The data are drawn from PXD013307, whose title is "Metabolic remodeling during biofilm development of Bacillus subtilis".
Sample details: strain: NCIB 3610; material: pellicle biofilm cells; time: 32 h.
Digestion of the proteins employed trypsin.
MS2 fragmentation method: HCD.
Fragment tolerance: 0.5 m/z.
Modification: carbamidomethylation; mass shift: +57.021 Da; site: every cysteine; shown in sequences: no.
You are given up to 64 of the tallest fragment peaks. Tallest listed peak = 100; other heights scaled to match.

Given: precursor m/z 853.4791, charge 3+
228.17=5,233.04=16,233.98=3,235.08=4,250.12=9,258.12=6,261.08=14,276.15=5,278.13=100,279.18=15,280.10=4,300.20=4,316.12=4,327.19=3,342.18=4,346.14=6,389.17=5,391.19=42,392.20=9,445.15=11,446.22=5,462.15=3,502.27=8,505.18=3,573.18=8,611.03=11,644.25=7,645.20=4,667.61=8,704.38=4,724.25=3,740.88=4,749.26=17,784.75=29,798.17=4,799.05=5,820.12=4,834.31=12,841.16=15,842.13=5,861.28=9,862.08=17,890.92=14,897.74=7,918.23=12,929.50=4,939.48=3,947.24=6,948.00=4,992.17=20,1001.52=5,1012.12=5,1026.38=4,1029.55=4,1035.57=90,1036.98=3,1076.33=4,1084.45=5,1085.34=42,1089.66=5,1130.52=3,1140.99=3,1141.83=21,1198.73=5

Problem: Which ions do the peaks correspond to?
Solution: {"276.15": "y2", "389.17": "y3", "502.27": "y4", "644.25": "y6", "939.48": "y9", "861.28": "y16++", "918.23": "y17++", "1035.57": "y19++", "278.13": "b2", "391.19": "b3", "724.25": "b6", "258.12": "y2-H2O", "261.08": "b2-NH3", "250.12": "a2", "392.20": "b3 M+1"}

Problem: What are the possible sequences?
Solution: YNLVSFIPRPFAITASHAALIEK
Certainty: 0.99

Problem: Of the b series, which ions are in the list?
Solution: b2, b3 and b6.

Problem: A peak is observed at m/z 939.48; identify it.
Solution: m/z 939.48: y9, the last 9 residues (ASHAALIEK), charge 1+.

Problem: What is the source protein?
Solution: Alanine--anticapsin ligase (bacD, Q8KWT3), residues 28 to 50 (shared; other genes: 1).